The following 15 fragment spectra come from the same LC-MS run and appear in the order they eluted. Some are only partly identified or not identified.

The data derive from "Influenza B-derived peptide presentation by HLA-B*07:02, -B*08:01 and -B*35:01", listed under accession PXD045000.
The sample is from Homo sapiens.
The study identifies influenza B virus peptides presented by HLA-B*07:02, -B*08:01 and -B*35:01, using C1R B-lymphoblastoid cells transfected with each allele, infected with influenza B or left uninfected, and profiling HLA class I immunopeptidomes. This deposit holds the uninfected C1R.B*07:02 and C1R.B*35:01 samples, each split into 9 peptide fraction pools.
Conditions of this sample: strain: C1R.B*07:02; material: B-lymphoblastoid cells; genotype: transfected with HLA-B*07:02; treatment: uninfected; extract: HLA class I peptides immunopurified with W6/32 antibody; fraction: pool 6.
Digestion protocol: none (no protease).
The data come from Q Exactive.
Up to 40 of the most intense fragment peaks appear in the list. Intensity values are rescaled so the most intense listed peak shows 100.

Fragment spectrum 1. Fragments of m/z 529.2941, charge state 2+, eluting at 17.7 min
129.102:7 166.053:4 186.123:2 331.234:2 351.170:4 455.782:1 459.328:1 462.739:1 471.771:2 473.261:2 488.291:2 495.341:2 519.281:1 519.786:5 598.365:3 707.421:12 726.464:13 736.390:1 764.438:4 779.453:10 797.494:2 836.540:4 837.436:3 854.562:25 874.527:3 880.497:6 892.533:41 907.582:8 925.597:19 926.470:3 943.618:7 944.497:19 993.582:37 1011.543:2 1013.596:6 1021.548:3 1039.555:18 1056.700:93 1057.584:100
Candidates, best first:
1. IPRKPDGKM[+15.9949] (prob. 0.99)
Formula: C45H80N14O13S
Explained intensity: 41%
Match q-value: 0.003
Source protein: RNA-binding protein 28 (RBM28, Q9NW13)
Fragment assignments: 166.053 y1; 351.170 y3; 944.497 y8; 495.341 b4; 707.421 b6; 764.438 b7; 892.533 b8; 880.497 y8-CH4SO; 874.527 b8-H2O; 1057.584 prec

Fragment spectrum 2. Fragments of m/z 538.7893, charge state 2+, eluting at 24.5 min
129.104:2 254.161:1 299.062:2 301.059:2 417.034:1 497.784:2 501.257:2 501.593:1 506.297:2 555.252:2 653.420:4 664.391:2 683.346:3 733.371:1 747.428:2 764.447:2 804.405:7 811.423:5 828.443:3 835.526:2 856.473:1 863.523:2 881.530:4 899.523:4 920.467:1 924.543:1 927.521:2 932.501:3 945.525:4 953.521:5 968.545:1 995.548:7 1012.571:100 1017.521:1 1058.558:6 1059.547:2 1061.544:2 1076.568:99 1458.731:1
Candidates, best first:
1. RPRATVM[+15.9949]VM (prob. 0.90)
Formula: C44H81N15O12S2
Explained intensity: 41%
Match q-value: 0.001
Source protein: Renin receptor (ATP6AP2, O75787)
Fragment assignments: 920.467 y8; 254.161 b2; 828.443 b7; 927.521 b8; 856.473 y8-CH4SO; 664.391 b6-NH3; 811.423 b7-NH3; 863.523 b8-CH4SO; 899.523 a8; 1076.568 prec

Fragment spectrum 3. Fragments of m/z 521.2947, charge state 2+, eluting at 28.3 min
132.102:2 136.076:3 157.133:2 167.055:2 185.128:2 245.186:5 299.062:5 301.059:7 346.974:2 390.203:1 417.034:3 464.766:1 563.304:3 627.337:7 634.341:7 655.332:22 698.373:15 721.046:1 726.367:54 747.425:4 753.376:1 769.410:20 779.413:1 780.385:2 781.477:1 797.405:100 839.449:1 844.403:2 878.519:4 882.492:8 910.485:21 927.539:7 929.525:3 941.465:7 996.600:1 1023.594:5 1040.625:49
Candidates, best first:
1. YPRTHAALL (prob. 0.99)
Formula: C48H76N14O12
Explained intensity: 73%
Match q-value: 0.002
Source protein: CKLF-like MARVEL transmembrane domain-containing protein 7 (CMTM7, Q96FZ5)
Fragment assignments: 132.102 y1; 245.186 y2; 878.519 y8; 655.332 b5; 726.367 b6; 797.405 b7; 910.485 b8; 780.385 b7-NH3; 390.203 b7-H2O++; 627.337 a5; 698.373 a6; 769.410 a7; 882.492 a8; 157.133 int AL-CO; 185.128 int AL; 563.304 int PRTHA; 634.341 int PRTHAA; 136.076 imm(Y)

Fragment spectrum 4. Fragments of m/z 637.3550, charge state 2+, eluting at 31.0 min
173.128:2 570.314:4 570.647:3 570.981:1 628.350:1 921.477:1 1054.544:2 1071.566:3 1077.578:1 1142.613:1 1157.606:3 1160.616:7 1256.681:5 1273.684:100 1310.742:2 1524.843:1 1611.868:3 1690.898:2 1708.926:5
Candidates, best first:
1. VPRTAENFRAL (prob. 0.90)
Formula: C56H92N18O16
Explained intensity: 8%
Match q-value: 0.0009
Source protein: E3 SUMO-protein ligase RanBP2 (RANBP2, P49792)
Fragment assignments: 921.477 y8; 1077.578 y9; 1071.566 b9; 1142.613 b10; 1157.606 y10-NH3; 1054.544 b9-NH3; 628.350 prec-H2O++

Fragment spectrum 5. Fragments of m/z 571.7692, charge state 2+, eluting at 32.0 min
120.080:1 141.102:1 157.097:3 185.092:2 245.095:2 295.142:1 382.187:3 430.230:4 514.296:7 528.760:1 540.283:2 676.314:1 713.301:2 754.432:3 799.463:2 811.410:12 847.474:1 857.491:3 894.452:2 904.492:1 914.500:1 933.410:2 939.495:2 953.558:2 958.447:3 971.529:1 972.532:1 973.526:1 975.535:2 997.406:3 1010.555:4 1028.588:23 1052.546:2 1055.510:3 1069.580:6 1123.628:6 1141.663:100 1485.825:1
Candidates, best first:
1. SPM[+15.9949]PFHPSQV (prob. 0.90)
Formula: C51H75N13O15S
Explained intensity: 12%
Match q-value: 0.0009
Source protein: Putative Polycomb group protein ASXL2 (ASXL2, Q76L83)
Fragment assignments: 430.230 y4; 811.410 y7; 958.447 y8; 185.092 b2; 894.452 y8-CH4SO; 157.097 a2; 120.080 imm(F)

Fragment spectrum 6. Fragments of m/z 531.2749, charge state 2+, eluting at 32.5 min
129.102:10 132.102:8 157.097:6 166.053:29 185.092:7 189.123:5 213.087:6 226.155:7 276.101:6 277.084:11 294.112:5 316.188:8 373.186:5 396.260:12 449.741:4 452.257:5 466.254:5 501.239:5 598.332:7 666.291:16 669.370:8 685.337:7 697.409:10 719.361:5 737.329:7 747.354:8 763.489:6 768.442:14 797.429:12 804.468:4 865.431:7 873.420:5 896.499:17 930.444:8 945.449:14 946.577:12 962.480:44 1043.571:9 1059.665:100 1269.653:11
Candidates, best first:
1. VPKAPGFAQM[+15.9949] (prob. 0.99)
Formula: C48H76N12O13S
Explained intensity: 43%
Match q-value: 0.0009
Source protein: T-complex protein 1 subunit theta (CCT8, P50990)
Fragment assignments: 166.053 y1; 294.112 y2; 666.291 y6; 737.329 y7; 865.431 y8; 962.480 y9; 396.260 b4; 697.409 b7; 768.442 b8; 896.499 b9; 276.101 y2-H2O; 277.084 y2-NH3; 945.449 y9-NH3; 373.186 int APGF; 598.332 int PKAPGF

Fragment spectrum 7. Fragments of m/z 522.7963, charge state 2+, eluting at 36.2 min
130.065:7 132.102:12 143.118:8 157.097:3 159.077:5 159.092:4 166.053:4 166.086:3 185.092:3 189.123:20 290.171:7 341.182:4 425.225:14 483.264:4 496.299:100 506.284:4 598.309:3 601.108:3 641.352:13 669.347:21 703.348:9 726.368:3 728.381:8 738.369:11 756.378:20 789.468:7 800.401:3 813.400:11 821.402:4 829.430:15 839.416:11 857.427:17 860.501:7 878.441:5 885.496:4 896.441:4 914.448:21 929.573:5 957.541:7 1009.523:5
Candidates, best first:
1. SPAYRQPIL (prob. 0.90)
Formula: C48H77N13O13
Explained intensity: 12%
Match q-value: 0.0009
Source protein: Solute carrier family 2, facilitated glucose transporter member 1 (SLC2A1, P11166)
Fragment assignments: 132.102 y1; 789.468 y6; 860.501 y7; 957.541 y8; 185.092 b2; 703.348 b6; 800.401 b7; 157.097 a2
Probable co-eluting peptide: APRGTWSTGL (2+), giving 189.123 y2; 290.171 y3; 483.264 b5; 669.347 b6; 756.378 b7; 857.427 b8; 914.448 b9

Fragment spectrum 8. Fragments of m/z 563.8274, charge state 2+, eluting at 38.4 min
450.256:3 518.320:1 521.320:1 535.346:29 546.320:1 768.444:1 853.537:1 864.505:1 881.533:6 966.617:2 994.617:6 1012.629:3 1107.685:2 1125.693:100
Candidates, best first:
1. LPKDQQITAL (prob. 0.60)
Fragment assignments: no assignments

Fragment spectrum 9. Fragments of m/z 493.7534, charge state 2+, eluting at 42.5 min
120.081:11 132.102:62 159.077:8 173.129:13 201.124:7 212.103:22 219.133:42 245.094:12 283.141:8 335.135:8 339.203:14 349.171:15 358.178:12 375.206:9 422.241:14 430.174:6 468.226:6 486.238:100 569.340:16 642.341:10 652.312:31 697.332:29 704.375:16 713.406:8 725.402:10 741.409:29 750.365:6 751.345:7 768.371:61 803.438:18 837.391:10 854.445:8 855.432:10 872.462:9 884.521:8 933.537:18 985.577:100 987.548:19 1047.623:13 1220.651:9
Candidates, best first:
1. M[+15.9949]PLQPNASL (prob. 0.98)
Formula: C42H71N11O14S
Explained intensity: 54%
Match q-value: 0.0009
Source protein: Pro-interleukin-16 (IL16, Q14005)
Fragment assignments: 132.102 y1; 219.133 y2; 245.094 b2; 358.178 b3; 486.238 b4; 697.332 b6; 768.371 b7; 201.124 y2-H2O; 422.241 b4-CH4SO; 468.226 b4-H2O; 704.375 b7-CH4SO; 750.365 b7-H2O; 751.345 b7-NH3; 837.391 b8-H2O; 159.077 int AS; 212.103 int PN; 283.141 int PNA; 339.203 int PLQ

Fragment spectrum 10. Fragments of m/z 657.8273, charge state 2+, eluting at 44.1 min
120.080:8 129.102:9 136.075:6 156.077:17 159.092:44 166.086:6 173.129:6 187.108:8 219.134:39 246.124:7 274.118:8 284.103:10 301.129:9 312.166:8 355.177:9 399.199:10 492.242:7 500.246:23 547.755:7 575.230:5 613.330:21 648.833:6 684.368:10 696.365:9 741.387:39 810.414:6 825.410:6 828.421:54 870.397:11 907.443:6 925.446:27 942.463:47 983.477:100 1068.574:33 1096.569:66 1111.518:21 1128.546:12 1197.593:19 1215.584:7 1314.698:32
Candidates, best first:
1. VSWNSGALTSGVH (prob. 0.99)
Formula: C57H87N17O19
Explained intensity: 50%
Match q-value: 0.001
Fragment assignments: 156.077 y1; 312.166 y3; 399.199 y4; 500.246 y5; 613.330 y6; 684.368 y7; 741.387 y8; 828.421 y9; 942.463 y10; 1128.546 y11; 1215.584 y12; 187.108 b2; 810.414 y9-H2O; 925.446 y10-NH3; 1111.518 y11-NH3; 355.177 b3-H2O; 246.124 int SW-CO; 274.118 int SW; 301.129 int WN; 159.092 imm(W)
Probable co-eluting peptide: IPRDVDETGITV (2+), giving 219.134 y2; 696.365 b6; 825.410 b7; 983.477 b9; 1096.569 b10

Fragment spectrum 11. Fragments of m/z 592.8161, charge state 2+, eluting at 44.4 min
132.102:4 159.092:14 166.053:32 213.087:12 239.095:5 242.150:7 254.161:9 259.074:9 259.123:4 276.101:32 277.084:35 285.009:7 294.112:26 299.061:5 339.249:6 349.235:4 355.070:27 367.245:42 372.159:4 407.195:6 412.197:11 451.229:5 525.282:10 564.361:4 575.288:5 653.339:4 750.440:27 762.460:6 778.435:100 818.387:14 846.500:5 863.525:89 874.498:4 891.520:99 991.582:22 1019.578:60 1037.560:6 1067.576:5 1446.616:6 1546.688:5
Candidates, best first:
1. RPIPQWIQM[+15.9949] (prob. 0.99)
Formula: C54H85N15O13S
Explained intensity: 84%
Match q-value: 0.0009
Source protein: Ribosomal protein eL39-like 2 (RPL39L, Q96EH5)
Fragment assignments: 166.053 y1; 294.112 y2; 407.195 y3; 818.387 y6; 254.161 b2; 367.245 b3; 778.435 b6; 891.520 b7; 1019.578 b8; 276.101 y2-H2O; 277.084 y2-NH3; 349.235 b3-H2O; 874.498 b7-NH3; 339.249 a3; 750.440 a6; 863.525 a7; 991.582 a8; 242.150 int IQ; 412.197 int PQW; 525.282 int IPQW; 653.339 int PQWIQ; 159.092 imm(W)

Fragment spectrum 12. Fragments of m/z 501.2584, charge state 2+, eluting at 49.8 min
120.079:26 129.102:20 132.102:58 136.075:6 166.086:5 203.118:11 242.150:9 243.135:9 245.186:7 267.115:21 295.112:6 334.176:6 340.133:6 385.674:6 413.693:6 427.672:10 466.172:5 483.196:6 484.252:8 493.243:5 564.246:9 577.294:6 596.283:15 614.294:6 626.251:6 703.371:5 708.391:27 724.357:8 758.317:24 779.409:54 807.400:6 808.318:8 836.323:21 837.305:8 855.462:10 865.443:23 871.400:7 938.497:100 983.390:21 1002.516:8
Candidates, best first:
1. QPMGSLQQL (prob. 0.90)
Formula: C42H72N12O14S
Explained intensity: 19%
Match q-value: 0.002
Source protein: Histone-lysine N-methyltransferase 2D (KMT2D, O14686)
Fragment assignments: 132.102 y1; 614.294 b6; 242.150 y2-H2O; 243.135 y2-NH3; 340.133 b3-NH3; 483.196 b5-H2O; 596.283 b6-H2O; 724.357 b7-H2O

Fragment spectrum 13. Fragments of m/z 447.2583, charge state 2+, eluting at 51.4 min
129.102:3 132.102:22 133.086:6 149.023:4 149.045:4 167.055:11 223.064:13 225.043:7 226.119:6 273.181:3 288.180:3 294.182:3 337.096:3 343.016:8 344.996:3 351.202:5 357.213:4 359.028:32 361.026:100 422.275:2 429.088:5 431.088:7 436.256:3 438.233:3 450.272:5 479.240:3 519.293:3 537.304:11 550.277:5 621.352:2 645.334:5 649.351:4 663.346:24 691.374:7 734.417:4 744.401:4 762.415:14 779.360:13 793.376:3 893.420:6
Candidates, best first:
1. SPQPPVGVL (prob. 0.70)
2. PPVKDPGAL (prob. 0.15)
More than one peptide fits the precursor and some of the fragments.
Fragment assignments (first sequence): 132.102 y1; 663.346 b7; 762.415 b8; 645.334 b7-H2O; 744.401 b8-H2O; 734.417 a8

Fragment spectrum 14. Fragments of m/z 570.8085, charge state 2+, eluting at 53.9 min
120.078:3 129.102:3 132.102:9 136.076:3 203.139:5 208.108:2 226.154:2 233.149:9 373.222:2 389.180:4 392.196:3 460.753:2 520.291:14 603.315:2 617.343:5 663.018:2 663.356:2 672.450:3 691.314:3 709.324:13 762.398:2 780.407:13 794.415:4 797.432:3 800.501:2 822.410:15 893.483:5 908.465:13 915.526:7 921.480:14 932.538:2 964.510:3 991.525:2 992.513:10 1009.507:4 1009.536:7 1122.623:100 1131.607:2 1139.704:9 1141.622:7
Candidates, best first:
1. KPFFPYQTL (prob. 0.99)
Formula: C58H81N11O13
Explained intensity: 28%
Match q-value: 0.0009
Source protein: PDZ domain-containing protein 8 (PDZD8, Q8NEN9)
Fragment assignments: 132.102 y1; 233.149 y2; 226.154 b2; 373.222 b3; 520.291 b4; 617.343 b5; 780.407 b6; 908.465 b7; 1009.507 b8; 603.315 y5-H2O; 762.398 b6-H2O; 389.180 int PYQ; 392.196 int PFF; 120.078 imm(F); 136.076 imm(Y)

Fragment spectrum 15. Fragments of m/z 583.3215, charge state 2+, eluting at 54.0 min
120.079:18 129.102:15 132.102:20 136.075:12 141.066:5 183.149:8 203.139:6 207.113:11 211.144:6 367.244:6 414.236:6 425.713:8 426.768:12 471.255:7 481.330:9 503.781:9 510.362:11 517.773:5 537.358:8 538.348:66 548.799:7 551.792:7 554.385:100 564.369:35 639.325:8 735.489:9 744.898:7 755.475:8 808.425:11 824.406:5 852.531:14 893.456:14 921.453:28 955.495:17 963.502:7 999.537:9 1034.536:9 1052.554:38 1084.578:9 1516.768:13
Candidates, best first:
1. LPFSHLGPGGAL (prob. 0.99)
Formula: C55H84N14O14
Explained intensity: 27%
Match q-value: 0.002
Source protein: Protein NLRC5 (NLRC5, Q86WI3)
Fragment assignments: 132.102 y1; 203.139 y2; 414.236 y5; 471.255 y6; 808.425 y9; 955.495 y10; 1052.554 y11; 211.144 b2; 963.502 b10; 1034.536 b11; 517.773 b11++; 183.149 a2; 639.325 int PFSHLG; 120.079 imm(F)